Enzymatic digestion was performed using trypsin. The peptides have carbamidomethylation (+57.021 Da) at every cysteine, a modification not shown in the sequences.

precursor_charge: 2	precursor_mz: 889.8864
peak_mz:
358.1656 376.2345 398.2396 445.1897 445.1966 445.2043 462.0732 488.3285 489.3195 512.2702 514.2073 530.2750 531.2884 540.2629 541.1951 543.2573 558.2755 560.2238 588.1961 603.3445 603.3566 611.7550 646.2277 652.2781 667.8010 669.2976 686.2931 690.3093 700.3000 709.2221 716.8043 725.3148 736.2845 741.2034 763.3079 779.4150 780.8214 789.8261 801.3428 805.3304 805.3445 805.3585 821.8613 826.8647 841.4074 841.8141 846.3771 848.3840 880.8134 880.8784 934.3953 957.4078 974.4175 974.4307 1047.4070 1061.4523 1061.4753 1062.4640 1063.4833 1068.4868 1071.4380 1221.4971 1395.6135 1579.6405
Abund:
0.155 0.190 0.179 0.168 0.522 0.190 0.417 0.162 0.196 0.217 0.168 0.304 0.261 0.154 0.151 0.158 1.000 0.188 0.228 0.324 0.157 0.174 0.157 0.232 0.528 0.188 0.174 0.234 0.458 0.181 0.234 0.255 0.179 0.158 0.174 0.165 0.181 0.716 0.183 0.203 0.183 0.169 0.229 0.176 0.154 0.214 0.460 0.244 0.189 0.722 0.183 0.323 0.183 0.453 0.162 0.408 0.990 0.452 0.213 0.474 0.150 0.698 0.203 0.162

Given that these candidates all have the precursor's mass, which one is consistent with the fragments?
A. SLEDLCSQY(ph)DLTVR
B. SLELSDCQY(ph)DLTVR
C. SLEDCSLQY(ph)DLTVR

Option A: SLEDLCSQY(ph)DLTVR. b and y ions matched: 12 for A, 8 for B and 9 for C.

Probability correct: 0.99
Fragment ions: b(4) (445.19); y(4) (488.33); b(5)-H2O (540.26); b(5) (558.28); y(5) (603.34); y(10)^2 (667.80); b(6)-H2O (700.30); y(11)-NH3^2 (716.80); y(11)^2 (725.31); y(12)-H2O^2 (780.82); y(12)^2 (789.83); b(7) (805.34); y(6) (846.38); parent-H2O^2 (880.88); y(7)-NH3 (957.41); y(7) (974.43); y(8) (1061.48); y(9) (1221.50)